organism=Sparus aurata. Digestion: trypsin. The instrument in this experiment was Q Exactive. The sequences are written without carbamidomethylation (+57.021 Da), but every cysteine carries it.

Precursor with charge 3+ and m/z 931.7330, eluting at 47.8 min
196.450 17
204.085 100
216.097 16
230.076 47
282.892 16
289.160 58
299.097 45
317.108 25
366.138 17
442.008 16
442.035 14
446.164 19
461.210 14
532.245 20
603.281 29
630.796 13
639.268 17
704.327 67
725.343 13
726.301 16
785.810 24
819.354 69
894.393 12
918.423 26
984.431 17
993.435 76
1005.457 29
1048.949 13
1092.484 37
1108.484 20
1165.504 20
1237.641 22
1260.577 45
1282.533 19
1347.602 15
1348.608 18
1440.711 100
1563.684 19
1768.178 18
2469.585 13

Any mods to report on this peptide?
No, nothing to report.

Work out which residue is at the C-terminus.
That is arginine (R).

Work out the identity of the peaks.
{"216.097": "int NT", "230.076": "b2", "289.160": "y2", "299.097": "b3-H2O", "317.108": "b3", "446.164": "b4-H2O", "461.210": "y4", "532.245": "y5", "603.281": "y6", "630.796": "y13^2+", "639.268": "int PTSHTD", "704.327": "y7", "819.354": "y8", "894.393": "y18^2+", "918.423": "y9", "984.431": "y20-H2O^2+", "993.435": "y20^2+", "1005.457": "y10", "1048.949": "y21-H2O^2+", "1092.484": "y11", "1108.484": "y22^2+", "1165.504": "y23^2+", "1260.577": "y13", "1347.602": "y14", "1348.608": "y14 iso1", "1563.684": "y16"}

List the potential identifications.
NDSFNTEPTSHTDSPASSVDTAAGDNR
Confidence: confident

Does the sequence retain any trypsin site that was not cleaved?
Zero.

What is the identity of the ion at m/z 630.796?
m/z: 630.796 | Ion: y13^2+ | Description: the last 13 residues (PASSVDTAAGDNR), charge 2+

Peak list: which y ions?
y2, y4, y5, y6, y7, y8, y9, y10, y11, y13, y14, y16, y18, y20, y22 and y23.

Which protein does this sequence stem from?
Rho GTPase activating protein 45 (ARHGAP45, A0A671U2R3), residues 665 to 691.